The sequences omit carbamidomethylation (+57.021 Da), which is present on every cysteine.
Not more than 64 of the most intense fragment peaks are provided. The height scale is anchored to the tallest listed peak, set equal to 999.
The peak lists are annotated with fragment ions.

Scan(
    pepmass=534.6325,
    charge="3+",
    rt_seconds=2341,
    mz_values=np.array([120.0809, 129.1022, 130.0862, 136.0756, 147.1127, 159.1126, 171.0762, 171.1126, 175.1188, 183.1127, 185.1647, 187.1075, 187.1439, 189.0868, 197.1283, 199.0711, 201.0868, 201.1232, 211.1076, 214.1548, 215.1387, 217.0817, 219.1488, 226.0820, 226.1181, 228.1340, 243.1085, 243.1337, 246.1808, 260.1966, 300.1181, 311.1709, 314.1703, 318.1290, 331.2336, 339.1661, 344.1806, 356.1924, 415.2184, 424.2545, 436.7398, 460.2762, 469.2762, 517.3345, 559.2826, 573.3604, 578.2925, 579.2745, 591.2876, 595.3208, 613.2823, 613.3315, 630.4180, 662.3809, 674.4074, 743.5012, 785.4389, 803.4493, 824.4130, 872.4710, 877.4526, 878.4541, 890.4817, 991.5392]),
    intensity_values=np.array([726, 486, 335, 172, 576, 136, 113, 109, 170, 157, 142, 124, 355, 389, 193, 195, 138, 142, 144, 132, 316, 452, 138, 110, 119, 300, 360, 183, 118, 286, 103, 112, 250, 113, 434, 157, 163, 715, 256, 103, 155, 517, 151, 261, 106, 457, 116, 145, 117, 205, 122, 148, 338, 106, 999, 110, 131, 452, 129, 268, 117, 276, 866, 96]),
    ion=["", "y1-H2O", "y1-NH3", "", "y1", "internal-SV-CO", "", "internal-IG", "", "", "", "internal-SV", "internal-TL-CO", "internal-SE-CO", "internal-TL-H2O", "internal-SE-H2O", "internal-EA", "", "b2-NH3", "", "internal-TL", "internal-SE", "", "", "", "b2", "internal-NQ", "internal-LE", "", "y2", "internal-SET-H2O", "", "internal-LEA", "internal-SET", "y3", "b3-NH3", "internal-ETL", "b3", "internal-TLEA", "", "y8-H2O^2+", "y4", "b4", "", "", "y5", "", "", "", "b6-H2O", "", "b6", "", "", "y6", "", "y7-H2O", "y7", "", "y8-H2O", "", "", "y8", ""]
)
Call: LNQIGSVSETLEAIK
Est. probability: 99%
Modifications: none | Formula: C69H120N18O25 | Theoretical neutral mass: 1600.8672 Da | Precursor mass error: +5.3 ppm | Cleavages seen: 12 of 14 | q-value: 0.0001 | Neutral mass: 1600.876 Da | Stretches of unproven order: L1-N2, G5-S6

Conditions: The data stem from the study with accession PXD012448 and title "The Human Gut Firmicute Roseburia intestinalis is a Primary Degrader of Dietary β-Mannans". Organism of origin: Roseburia intestinalis L1-82. The sample: strain: L1-82; genome: PRJNA30005; medium: YCFA with 0.5% glucose; time: mid-exponential phase. The protein sample was treated with trypsin for digestion. The instrument in this experiment was Q Exactive; ions were fragmented by HCD.